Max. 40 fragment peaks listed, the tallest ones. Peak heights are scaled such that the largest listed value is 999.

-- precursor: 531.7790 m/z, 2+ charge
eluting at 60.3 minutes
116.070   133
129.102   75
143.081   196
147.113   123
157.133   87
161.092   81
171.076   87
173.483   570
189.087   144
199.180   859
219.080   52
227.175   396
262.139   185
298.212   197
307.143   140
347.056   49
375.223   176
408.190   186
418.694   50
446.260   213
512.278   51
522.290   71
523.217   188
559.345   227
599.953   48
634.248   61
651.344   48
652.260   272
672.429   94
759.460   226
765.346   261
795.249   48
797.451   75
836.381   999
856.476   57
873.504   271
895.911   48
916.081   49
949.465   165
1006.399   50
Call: LLALEDTC[+57.0215]K - 99%
Chemical formula: C45H79N11O16S | Cleavages seen: 8 of 8 | Precursor neutral mass: 1061.543 Da | Order taken from the database: none
Peak labels: 147.113 y1, 307.143 y2, 408.190 y3, 523.217 y4, 652.260 y5, 765.346 y6, 836.381 y7, 418.694 y7++, 949.465 y8, 227.175 b2, 298.212 b3, 129.102 y1-H2O, 634.248 y5-H2O, 199.180 a2

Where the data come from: The biological source of the sample is Chlamydomonas reinhardtii. Digestion of the proteins employed trypsin. The measurements used Orbitrap Fusion as the mass spectrometer and HCD for fragmentation.